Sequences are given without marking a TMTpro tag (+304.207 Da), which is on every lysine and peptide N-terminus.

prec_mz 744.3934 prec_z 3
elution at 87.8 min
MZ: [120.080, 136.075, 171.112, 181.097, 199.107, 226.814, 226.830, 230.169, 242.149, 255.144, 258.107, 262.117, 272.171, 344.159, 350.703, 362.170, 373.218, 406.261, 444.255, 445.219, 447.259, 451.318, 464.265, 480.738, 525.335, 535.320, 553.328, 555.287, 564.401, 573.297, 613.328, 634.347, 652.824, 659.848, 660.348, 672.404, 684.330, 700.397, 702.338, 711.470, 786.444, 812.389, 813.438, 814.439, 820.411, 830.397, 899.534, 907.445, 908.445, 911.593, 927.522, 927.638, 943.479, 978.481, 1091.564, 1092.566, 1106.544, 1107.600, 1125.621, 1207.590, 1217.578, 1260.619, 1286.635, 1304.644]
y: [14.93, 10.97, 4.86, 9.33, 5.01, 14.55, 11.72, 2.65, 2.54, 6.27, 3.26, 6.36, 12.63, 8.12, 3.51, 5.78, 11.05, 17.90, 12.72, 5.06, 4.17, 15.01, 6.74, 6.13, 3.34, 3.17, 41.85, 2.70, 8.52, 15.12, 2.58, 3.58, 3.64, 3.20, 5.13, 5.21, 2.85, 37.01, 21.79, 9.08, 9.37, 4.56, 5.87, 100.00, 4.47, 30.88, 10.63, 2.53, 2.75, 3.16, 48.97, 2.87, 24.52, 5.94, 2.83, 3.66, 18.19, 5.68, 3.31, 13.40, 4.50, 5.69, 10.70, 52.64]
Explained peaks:
120.080 → F immonium
136.075 → Y immonium
171.112 → int. PT-CO
181.097 → int. PT-H2O
199.107 → int. PT
242.149 → int. LQ
255.144 → y2-NH3
258.107 → int. QE
262.117 → int. FN
272.171 → y2
344.159 → int. PTY-H2O
362.170 → int. PTY
373.218 → y3
406.261 → b1
444.255 → y4
525.335 → a2
535.320 → b2-H2O
553.328 → b2
555.287 → y5-H2O
573.297 → y5
652.824 → y11^2
672.404 → a3
684.330 → y6-H2O
700.397 → b3
702.338 → y6
786.444 → a4
812.389 → y7-H2O
814.439 → b4
830.397 → y7
899.534 → a5
927.522 → b5
943.479 → y8
1106.544 → y9
1125.621 → b7
1207.590 → y10
1286.635 → y11-H2O
1304.644 → y11
Best candidate: TFFNLPTYLQEEATPR
P(correct): 99%
Modified residues: only the fixed ones | Molecular formula: C97[13C]7H156N22[15N]2O30 | Calculated mass: 2230.1595 Da | Backbone bonds with an ion: 14 of 15 | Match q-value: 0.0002 | From protein: Ribosomal protein uS12 methylthiotransferase RimO (rimO, Q6MGT1) | Protein's organism: Bdellovibrio bacteriovorus | Measured neutral mass: 2230.158 Da

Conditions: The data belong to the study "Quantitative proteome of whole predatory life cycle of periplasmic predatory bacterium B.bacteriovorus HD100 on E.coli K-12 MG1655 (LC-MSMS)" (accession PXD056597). Sample source (organism): Bdellovibrio bacteriovorus HD100. Conditions of this sample: strain: HD100 and K-12 MG1655; material: cell pellet; genotype: wild type; medium: Ca/HEPES buffer. Digestion of the proteins employed trypsin. Measurements were performed with Orbitrap Fusion Lumos as the instrument.